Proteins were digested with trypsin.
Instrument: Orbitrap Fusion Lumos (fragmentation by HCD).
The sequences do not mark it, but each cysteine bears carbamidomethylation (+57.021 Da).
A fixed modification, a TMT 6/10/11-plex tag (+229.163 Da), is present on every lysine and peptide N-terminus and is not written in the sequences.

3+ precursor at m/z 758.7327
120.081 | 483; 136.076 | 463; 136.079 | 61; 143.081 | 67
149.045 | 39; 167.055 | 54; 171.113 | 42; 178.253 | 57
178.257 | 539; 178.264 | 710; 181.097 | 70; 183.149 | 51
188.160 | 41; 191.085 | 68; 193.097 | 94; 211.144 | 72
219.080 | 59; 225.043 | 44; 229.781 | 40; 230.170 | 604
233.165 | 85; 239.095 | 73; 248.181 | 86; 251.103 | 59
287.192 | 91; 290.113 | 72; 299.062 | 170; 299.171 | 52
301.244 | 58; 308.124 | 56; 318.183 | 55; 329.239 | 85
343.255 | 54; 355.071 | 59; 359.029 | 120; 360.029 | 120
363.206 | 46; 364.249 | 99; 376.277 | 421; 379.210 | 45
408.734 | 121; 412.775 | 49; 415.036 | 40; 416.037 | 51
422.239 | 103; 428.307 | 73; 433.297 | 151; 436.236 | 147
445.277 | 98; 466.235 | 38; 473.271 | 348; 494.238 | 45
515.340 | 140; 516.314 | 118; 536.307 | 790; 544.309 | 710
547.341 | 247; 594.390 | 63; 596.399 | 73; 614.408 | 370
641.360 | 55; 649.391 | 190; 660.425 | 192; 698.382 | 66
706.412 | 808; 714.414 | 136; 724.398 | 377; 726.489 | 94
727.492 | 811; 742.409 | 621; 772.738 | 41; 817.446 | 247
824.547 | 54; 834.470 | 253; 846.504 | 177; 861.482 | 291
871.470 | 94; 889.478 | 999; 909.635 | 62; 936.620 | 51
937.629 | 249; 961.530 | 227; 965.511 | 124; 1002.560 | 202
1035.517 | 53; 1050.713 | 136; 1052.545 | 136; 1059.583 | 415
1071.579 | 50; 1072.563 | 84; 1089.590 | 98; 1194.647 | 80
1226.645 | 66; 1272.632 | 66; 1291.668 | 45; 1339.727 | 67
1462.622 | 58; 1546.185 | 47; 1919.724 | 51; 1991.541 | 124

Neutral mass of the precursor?
2273.176 Da; that is (m/z − 1.00728) times 3.

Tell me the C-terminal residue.
K, that is, lysine.

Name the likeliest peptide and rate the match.
#1 GWAPTFIGYSMQGLCK | 99%

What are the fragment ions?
{"889.478": "b6", "706.412": "y4", "536.307": "y2", "544.309": "b3", "742.409": "b5", "230.170": "intact tag", "120.081": "imm(F)", "136.076": "imm(Y)", "376.277": "y1", "1059.583": "b8", "724.398": "b5-H2O", "473.271": "b2", "861.482": "a6", "834.470": "y5", "817.446": "y5-NH3", "1002.560": "b7", "649.391": "y3", "1052.545": "y7", "714.414": "a5", "965.511": "y6", "516.314": "a3", "445.277": "a2", "871.470": "b6-H2O", "287.192": "b1", "290.113": "internal GYS-H2O", "191.085": "internal SM-CO", "1272.632": "y9", "251.103": "internal YS", "219.080": "internal SM", "308.124": "internal GYS", "641.360": "b4", "318.183": "internal FIG", "1035.517": "y7-NH3", "299.171": "internal QGL", "1291.668": "b10-H2O", "171.113": "internal IG"}

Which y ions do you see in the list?
y1, y2, y3, y4, y5, y6, y7 and y9.

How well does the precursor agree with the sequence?
Expected m/z 758.7320; deviation +0.9 ppm.